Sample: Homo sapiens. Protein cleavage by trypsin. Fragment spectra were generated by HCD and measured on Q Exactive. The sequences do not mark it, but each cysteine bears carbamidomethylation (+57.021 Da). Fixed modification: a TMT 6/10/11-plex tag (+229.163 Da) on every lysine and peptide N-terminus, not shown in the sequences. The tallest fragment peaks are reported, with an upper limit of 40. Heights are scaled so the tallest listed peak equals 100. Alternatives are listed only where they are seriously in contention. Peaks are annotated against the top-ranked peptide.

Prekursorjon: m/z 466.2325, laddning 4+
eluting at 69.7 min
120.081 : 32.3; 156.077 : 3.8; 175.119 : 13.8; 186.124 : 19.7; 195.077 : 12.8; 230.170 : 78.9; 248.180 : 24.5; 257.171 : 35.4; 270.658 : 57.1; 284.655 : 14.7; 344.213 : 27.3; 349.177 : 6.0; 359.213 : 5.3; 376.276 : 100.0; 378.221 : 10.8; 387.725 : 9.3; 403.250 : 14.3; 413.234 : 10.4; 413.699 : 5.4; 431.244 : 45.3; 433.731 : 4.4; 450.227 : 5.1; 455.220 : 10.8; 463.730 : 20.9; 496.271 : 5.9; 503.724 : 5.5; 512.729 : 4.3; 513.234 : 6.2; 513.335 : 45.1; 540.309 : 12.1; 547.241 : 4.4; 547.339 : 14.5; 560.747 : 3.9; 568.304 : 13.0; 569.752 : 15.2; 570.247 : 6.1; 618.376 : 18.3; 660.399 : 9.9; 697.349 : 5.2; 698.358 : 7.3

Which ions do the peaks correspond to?
376.276: y1; 513.335: y2; 257.171: y2^2; 660.399: y3; 387.725: y4^2; 344.213: b1; 431.244: b2; 568.304: b3; 284.655: b3^2; 697.349: b4; 349.177: b4^2; 413.699: b5^2; 413.234: b2-H2O; 403.250: a2; 540.309: a3; 450.227: precursor-CH4SO^4; 120.081: imm(F); 230.170: cleaved tag

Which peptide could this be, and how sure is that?
1. NSHEEM[Oxidation]DNFHK [0.90]

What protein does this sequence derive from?
GRIP and coiled-coil domain-containing protein 2 (GCC2, Q8IWJ2), residues 605 to 615.

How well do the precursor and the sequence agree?
By calculation the m/z is 466.2280, which means an error of +9.6 ppm.

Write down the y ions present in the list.
y1, y2, y3 and y4.

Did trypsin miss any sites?
None were missed.